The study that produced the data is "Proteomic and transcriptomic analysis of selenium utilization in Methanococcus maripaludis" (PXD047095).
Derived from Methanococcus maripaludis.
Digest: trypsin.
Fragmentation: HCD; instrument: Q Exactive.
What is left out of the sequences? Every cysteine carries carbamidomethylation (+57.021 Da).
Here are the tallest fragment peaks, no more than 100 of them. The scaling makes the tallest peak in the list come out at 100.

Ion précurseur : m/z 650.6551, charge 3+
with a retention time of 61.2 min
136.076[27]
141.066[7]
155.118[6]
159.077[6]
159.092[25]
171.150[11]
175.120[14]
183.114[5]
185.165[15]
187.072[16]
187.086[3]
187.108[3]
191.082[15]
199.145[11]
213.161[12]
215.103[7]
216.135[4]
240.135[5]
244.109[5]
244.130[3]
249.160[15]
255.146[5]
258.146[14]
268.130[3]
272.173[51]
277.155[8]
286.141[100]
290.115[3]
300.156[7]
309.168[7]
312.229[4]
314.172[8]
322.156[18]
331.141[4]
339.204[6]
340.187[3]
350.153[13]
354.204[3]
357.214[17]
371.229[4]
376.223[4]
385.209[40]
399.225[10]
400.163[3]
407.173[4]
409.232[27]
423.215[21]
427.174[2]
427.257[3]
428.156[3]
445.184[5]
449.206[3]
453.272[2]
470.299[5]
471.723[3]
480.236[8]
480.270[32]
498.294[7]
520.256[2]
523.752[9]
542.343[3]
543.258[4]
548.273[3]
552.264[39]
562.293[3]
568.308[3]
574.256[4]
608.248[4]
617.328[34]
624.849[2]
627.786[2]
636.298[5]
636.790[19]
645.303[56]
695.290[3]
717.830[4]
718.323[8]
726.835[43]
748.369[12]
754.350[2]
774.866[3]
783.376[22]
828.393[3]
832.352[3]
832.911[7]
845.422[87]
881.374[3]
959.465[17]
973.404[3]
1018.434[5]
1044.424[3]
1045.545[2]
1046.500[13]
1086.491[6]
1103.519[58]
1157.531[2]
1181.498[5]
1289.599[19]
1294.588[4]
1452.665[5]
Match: ADVVIYWGSNPMHAHPR (firm)
Theoretical neutral mass: 1948.9366 Da; Share of listed intensity explained: 88%; Measured neutral mass: 1948.943 Da; Residues the ladder does not order: A1-D2
Interpreted peaks:
| m/z | ion |
|---|---|
| 136.076 | Imm-Y |
| 159.077 | a2 |
| 159.092 | Imm-W |
| 171.150 | int(VV-CO) |
| 175.120 | y1 |
| 185.165 | int(VI-CO) |
| 187.072 | b2 |
| 187.108 | int(DV-CO) |
| 199.145 | int(VV) |
| 213.161 | int(VI) |
| 215.103 | int(DV) |
| 244.109 | int(WG) |
| 249.160 | int(IY-CO) |
| 255.146 | y2-NH3 |
| 258.146 | a3 |
| 268.130 | b3-H2O |
| 272.173 | y2 |
| 277.155 | int(IY) |
| 286.141 | b3 |
| 309.168 | y5++ |
| 312.229 | int(VVI) |
| 314.172 | int(DVV) |
| 322.156 | int(YW-CO) |
| 331.141 | int(WGS) |
| 350.153 | int(YW) |
| 357.214 | a4 |
| 376.223 | int(VIY) |
| 385.209 | b4 |
| 407.173 | int(YWG) |
| 409.232 | y3 |
| 423.215 | y7++ |
| 427.257 | int(DVVI) |
| 445.184 | int(WGSN) |
| 470.299 | a5 |
| 471.723 | y8-NH3++ |
| 480.236 | y8++ |
| 480.270 | y4 |
| 498.294 | b5 |
| 520.256 | int(IYWG) |
| 523.752 | y9++ |
| 543.258 | y10-H2O++ |
| 552.264 | y10++ |
| 574.256 | int(PMHAH) |
| 617.328 | y5 |
| 636.298 | y11-H2O++ |
| 636.790 | y11-NH3++ |
| 645.303 | y11++ |
| 717.830 | y12-H2O++ |
| 718.323 | y12-NH3++ |
| 726.835 | y12++ |
| 748.369 | y6 |
| 774.866 | y13-NH3++ |
| 783.376 | y13++ |
| 828.393 | y7-NH3 |
| 832.911 | y14++ |
| 845.422 | y7 |
| 959.465 | y8 |
| 1046.500 | y9 |
| 1086.491 | y10-NH3 |
| 1103.519 | y10 |
| 1289.599 | y11 |
| 1452.665 | y12 |